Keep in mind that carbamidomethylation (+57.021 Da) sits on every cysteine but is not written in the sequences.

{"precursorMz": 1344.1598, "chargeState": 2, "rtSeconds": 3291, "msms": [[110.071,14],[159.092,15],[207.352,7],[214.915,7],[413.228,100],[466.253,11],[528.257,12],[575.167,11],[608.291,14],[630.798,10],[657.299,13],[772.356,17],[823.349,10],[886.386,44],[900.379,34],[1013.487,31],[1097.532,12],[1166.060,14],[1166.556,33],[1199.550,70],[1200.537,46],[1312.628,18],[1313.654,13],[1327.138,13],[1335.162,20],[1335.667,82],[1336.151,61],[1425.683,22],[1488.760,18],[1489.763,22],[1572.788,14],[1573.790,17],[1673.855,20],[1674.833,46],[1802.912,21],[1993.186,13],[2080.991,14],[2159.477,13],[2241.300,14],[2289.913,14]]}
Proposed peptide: GIWHNYDKTFLIWINEEDHTR [0.99]
Modified residues: none
Theoretical neutral mass: 2686.2928 Da
Mass error: +4.5 ppm
Share of listed intensity explained: 65%
Source protein: Creatine kinase S-type, mitochondrial (CKMT2, P17540)
Organism: Homo sapiens
Precursor neutral mass: 2686.305 Da
Stretches of unproven order: G1-W3, Y6-D7, F10-L11, N15-E16, H19-R21
Interpreted peaks:
ion	m/z
y3	413.228
parent-NH3++	1335.667
y9	1199.550
b13	1674.833
b7	886.386
y7	900.379
y18++ iso1	1166.556
b12 iso1	1489.763
parent-H2O++	1335.162
y13	1673.855
b12	1488.760
y10	1312.628
y12 iso1	1573.790
W immonium	159.092
y12	1572.788
H immonium	110.071
y18++	1166.060
b5	608.291
y5	657.299
y17++	1097.532
y4	528.257

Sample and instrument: The sample analysed here came from Homo sapiens. Digestion protease: trypsin. The method of fragmentation was HCD.